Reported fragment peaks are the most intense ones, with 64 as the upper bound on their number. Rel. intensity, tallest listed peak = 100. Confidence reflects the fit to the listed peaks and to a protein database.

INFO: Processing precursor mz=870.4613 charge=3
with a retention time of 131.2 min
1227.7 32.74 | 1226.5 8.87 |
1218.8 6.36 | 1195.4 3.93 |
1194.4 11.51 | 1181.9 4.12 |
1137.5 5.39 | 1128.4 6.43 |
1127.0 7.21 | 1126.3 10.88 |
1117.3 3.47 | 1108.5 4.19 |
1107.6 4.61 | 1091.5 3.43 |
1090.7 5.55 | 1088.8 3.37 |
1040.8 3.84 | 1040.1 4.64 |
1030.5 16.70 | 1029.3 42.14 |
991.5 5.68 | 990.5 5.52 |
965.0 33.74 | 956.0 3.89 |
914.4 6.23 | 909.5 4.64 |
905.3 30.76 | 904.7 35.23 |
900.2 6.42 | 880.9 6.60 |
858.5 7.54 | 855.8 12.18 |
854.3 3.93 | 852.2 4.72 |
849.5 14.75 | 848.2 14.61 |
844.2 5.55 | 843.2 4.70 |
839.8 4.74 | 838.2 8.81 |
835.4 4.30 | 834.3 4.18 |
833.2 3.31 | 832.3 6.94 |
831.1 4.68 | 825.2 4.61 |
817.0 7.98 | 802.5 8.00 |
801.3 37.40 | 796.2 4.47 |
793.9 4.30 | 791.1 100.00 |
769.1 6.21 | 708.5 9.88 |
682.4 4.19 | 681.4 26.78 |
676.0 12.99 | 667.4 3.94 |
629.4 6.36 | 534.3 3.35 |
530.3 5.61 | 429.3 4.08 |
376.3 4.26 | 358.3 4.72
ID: (tmt)-QATVGDIN(deam)TERPGMLDFTGK(tmt)
Match probability: 98%
Other possibilities: none close
Modifications: a TMT 6/10/11-plex tag on the N-terminus, deamidation on N8 and a TMT 6/10/11-plex tag on K20
Elemental formula: C107[13C]8H187N27[15N]2O37S
Mass error: +1.8 ppm
Matched intensity: 56%
Cleavages seen: 14 of 19
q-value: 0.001
Protein: Acyl-CoA-binding protein (DBI, P07108)
Residues: 34-53
Taxon: Homo sapiens
Neutral mass: 2608.362 Da
Stretches of unproven order: G5-D6, T9-E10, P12-M14, T18-G19
Interpreted peaks:
y1 +K(tmt): 376.3
y3 +TG: 534.3
y4 +F: 681.4
y5 +D: 796.2
y6 +L: 909.5
y9 +PGM: 1194.4
y10++ +R: 676.0
y12++ +TE: 791.1
y13++ +N(deam): 848.2
y14++ +I: 904.7
y19++: 1126.3
b2 +(tmt)-QA: 429.3
b3 +T: 530.3
b4 +V: 629.4
b6 +GD: 801.3
b7 +I: 914.4
b8 +N(deam): 1029.3
b11++ +TER: 708.5
b16++: 965.0
y4 isotope: 682.4
b6 isotope: 802.5
y9 isotope: 1195.4

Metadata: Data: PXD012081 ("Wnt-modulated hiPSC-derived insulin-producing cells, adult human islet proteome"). Source species: Homo sapiens. Sample conditions: run type: fraction series; material: hiPSC-derived pancreatic endocrine cells and adult pancreatic islets (mixed in TMT pool); extract: basic pH reversed-phase peptide fraction. Digestion was done with trypsin. Instrument: Orbitrap Fusion; fragmentation: CID. Fragment m/z values are accurate only to about 0.5.